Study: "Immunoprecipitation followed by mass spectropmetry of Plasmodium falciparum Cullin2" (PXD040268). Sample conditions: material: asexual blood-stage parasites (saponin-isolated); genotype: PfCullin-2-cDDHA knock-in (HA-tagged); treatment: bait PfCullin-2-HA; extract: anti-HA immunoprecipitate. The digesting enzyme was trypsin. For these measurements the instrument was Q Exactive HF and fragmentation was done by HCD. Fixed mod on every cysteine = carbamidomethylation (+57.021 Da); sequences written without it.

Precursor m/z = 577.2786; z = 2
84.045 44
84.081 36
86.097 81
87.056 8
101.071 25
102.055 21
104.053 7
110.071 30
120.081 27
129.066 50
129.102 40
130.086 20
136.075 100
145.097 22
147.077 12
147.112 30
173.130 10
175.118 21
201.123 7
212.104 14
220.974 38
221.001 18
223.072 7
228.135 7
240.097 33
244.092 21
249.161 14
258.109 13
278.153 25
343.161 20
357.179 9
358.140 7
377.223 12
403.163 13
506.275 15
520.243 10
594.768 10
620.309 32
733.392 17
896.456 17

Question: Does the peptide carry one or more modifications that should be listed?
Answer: No, there is none to report.

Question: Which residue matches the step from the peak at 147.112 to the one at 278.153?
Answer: The step is 131.041; methionine (M) has residue mass 131.040 and matches it.

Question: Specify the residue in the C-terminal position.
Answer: Lysine, K.

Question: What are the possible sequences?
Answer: EQYINEVMK
Confidence: 99%

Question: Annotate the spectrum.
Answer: 84.05 imm. E-H2O | 84.08 imm. K-NH3 | 86.10 imm. L/I | 87.06 imm. N | 101.07 imm. Q | 102.06 a1 | 104.05 imm. M | 129.10 y1-H2O | 130.09 y1-NH3 | 136.08 imm. Y | 147.11 y1 | 228.14 internal-IN | 240.10 b2-H2O | 244.09 internal-NE | 258.11 b2 | 278.15 y2 | 343.16 internal-NEV | 357.18 internal-INE | 377.22 y3 | 403.16 b3-H2O | 520.24 internal-YINE | 620.31 y5 | 733.39 y6 | 896.46 y7

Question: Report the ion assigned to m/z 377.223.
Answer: Ion y3 is the peak at m/z 377.223: the last 3 residues (VMK), charge 1+.

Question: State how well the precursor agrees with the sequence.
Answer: The calculated m/z comes out at 577.2815, for an error of -5.1 ppm.

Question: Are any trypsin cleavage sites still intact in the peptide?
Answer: No, none.